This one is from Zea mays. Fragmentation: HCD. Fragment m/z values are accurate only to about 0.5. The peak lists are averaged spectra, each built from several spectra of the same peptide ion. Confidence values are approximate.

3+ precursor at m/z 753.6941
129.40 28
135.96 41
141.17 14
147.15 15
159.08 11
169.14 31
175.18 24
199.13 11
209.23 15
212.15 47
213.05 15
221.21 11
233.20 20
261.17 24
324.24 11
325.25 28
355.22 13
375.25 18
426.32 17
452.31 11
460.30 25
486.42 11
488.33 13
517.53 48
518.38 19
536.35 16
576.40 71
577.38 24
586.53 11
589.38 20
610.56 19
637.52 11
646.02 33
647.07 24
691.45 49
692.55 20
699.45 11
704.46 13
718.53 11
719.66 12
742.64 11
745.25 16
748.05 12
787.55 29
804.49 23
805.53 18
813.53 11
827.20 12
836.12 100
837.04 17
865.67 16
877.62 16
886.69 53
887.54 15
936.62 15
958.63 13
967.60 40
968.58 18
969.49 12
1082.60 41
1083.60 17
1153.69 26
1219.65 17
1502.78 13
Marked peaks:
m/z 175.18: y1
m/z 576.40: y5
m/z 691.45: y6
m/z 804.49: y7
m/z 967.60: y8
m/z 1082.60: y9
m/z 1219.65: y10
m/z 610.56: y10++
m/z 646.02: y11++
m/z 1502.78: y13
m/z 787.55: y14++
m/z 836.12: y15++
m/z 886.69: y16++
m/z 699.45: y19+++
m/z 261.17: b2
m/z 375.25: b3
m/z 488.33: b4
m/z 233.20: a2
m/z 460.30: a4
m/z 589.38: b5 or b11++
m/z 748.05: p-H2O+++
m/z 135.96: imm Y
m/z 577.38: y5 isotope
m/z 692.55: y6 isotope
m/z 968.58: y8 isotope
m/z 1083.60: y9 isotope
Proposed sequence: YPNITPAPDAHDYLN(+0.98)SSLNR, probability 65%; or YPNITPAPDAHDYLNSSLN(+0.98)R, probability 35%